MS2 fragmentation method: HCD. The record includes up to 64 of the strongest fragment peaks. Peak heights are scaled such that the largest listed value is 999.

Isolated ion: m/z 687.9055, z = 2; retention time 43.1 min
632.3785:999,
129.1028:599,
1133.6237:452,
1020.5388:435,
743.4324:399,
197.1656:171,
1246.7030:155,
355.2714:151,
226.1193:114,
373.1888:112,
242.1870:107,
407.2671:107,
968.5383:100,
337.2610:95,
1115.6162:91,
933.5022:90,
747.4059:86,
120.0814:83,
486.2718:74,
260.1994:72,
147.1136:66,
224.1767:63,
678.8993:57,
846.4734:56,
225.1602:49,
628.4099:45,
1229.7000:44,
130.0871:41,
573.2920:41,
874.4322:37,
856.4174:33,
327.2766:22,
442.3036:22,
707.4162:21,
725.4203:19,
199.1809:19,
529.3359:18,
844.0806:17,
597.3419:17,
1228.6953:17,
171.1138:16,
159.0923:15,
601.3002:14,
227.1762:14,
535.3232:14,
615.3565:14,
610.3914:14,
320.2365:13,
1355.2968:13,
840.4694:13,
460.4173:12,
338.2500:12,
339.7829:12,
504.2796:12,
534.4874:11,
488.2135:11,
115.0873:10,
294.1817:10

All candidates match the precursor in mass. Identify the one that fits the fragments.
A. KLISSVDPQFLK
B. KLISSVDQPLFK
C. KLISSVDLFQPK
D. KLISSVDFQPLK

Option A. b and y ion matches: 20 for A, 18 for B, 15 for C and 17 for D.

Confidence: 99%
Fragment assignments: y(1) = 147.1136 | y(2) = 260.1994 | y(3) = 407.2671 | y(4) = 535.3232 | y(5) = 632.3785 | y(6) = 747.4059 | y(7) = 846.4734 | y(8) = 933.5022 | y(9) = 1020.5388 | y(10) = 1133.6237 | y(11) = 1246.7030 | b(2) = 242.1870 | b(3) = 355.2714 | b(4) = 442.3036 | b(5) = 529.3359 | b(6) = 628.4099 | b(7) = 743.4324 | b(9) = 968.5383 | b(10) = 1115.6162 | b(11) = 1228.6953 | y(1)-H2O = 129.1028 | y(1)-NH3 = 130.0871 | y(5)-NH3 = 615.3565 | b(2)-H2O = 224.1767 | b(2)-NH3 = 225.1602 | b(3)-H2O = 337.2610 | b(6)-H2O = 610.3914 | b(7)-H2O = 725.4203 | a(3) = 327.2766 | precursor-H2O^2 = 678.8993 | int(LI-CO) = 199.1809 | int(PQ) = 226.1193 | int(LI) = 227.1762 | int(PQF) = 373.1888 | int(PQFL) = 486.2718 | int(DPQF) = 488.2135 | imm(F) = 120.0814